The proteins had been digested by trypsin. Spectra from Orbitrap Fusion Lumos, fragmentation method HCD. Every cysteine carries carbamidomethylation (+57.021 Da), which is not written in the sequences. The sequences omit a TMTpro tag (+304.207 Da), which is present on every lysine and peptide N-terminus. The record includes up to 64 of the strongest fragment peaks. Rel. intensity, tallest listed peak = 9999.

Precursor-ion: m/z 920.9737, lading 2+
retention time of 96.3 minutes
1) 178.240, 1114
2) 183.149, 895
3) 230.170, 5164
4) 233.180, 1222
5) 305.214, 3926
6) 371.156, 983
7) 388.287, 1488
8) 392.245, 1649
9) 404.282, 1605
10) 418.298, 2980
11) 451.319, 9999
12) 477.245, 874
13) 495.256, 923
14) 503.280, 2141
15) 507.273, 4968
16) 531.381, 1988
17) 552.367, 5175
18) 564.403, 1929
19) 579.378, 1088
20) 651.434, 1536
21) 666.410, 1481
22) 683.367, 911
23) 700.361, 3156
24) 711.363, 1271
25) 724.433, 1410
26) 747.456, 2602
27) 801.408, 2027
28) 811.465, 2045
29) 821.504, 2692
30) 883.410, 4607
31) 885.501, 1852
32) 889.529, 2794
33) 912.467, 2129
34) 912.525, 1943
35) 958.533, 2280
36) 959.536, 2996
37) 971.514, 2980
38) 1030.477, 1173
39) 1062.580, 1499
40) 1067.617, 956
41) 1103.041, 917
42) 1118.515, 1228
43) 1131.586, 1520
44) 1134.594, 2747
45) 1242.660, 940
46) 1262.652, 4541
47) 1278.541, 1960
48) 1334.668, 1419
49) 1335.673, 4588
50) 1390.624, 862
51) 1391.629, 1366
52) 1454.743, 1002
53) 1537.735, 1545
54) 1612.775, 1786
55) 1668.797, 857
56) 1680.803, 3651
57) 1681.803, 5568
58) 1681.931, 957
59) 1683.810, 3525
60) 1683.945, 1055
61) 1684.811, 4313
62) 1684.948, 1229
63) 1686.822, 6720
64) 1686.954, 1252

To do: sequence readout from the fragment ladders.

The neutral mass calculated from the precursor m/z 920.9737 and charge 2+ is 1839.933 Da.

Series: y; read from: C-terminus; start: water plus a proton (19.018):
y1 451.319: +432.301 = K(+304.21)
y2 564.403: +113.084 = L/I
y3 724.433: +160.030 = C(+57.02)
y4 811.465: +87.032 = S
y5 958.533: +147.068 = F
y 1334.668: +376.135 = a gap of unknown composition
Subtracting the last y ion from MH+: 506.27 = a gap (could be A + M, or D + S, after taking off the terminal +304.21, in either order)

From the N-terminus, the b series, with one proton (1.007) as its origin:
b1 392.245: +391.238 = S with the terminal +304.21
b2 507.273: +115.028 = D
b4 711.363: +204.090 = a gap (could be F + G, in either order)
b6 883.410: +172.047 = a gap (could be D + G, in either order)
b7 1030.477: +147.067 = F
b 1390.624: +360.147 = a gap of unknown composition
Last b -> MH+ - H2O (whole peptide): 432.31 = K(+304.21)

From these steps alone: SD<gap 204.090><gap 172.047>FSCLK. Each L may be isoleucine.

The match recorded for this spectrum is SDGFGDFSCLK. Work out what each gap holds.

204.090 = GF (calculated 204.090)
172.047 = GD (calculated 172.048)
The peptide's calculated mass is 1839.932 Da.

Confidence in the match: 0.99
Peak identities: intact tag (305.214); b1 (392.245); y1 (451.319); b2 (507.273); y2 (564.403); a4 (683.367); b4 (711.363); y3 (724.433); y4 (811.465); b6 (883.410); precursor-NH3^2 (912.467); y5 (958.533); b7 (1030.477); y9 (1334.668); b10 (1390.624); b10 M+1 (1391.629)